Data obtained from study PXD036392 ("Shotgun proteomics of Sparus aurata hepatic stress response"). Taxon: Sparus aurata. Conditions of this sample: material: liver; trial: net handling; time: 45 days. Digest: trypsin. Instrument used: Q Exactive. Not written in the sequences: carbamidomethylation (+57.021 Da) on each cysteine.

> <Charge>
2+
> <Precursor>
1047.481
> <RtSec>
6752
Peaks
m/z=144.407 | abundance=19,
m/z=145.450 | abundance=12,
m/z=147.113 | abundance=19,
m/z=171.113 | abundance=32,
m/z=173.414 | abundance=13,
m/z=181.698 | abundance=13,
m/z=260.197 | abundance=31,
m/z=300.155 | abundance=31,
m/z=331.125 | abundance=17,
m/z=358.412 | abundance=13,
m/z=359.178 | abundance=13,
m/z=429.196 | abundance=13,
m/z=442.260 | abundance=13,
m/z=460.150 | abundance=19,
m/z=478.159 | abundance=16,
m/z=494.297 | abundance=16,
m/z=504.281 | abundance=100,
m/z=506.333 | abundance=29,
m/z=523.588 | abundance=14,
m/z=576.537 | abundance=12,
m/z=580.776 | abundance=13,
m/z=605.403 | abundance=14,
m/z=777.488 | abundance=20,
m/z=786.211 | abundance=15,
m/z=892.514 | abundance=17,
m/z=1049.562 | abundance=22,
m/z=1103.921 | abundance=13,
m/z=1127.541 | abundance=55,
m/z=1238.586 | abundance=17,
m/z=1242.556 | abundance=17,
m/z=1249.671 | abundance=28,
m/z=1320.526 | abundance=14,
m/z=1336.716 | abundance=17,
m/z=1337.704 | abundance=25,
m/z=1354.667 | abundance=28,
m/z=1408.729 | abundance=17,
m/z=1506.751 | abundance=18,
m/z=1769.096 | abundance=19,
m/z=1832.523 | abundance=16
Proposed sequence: DSQM(+15.99)YVVQPDTFYPPYK
ID confidence: good, 90%
Modified residues: oxidation on M4
Molecular formula: C97H136N20O30S
Monoisotopic mass: 2092.9452 Da
Bond coverage: 6 of 16
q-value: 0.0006
Species: Sparus aurata
Measured neutral mass: 2092.947 Da
What each peak is: 504.281 y4; 1127.541 y9; 1354.667 y11; 147.113 y1; 460.150 b4-H2O; 331.125 b3; 478.159 b4
Probable second peptide in the scan: AVEVEASASSLNTNDVFVLK, 2+, precursor 1047.04. Ions: 171.113 b2; 260.197 y2; 300.155 b3; 506.333 y4; 605.403 y5; 1049.562 y9; 1249.671 y11; 1336.716 y12